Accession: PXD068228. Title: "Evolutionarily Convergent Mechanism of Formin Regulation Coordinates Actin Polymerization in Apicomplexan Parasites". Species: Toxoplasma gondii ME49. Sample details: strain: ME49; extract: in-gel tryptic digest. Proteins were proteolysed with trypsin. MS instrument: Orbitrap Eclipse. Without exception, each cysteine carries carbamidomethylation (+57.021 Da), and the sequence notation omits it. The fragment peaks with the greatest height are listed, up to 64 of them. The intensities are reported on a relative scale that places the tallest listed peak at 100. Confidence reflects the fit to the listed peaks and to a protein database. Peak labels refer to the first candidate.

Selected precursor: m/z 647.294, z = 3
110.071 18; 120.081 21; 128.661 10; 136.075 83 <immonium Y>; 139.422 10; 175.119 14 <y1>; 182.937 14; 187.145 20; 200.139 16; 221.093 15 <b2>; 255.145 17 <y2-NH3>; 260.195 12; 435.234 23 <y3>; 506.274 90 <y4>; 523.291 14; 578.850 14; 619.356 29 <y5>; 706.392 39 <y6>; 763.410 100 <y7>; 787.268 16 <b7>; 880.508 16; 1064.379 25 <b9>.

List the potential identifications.
YGYGGCEYNLGSLAYPR, high

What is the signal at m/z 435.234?
m/z 435.234 is identified as y3, representing the last 3 residues (YPR), charge 1+.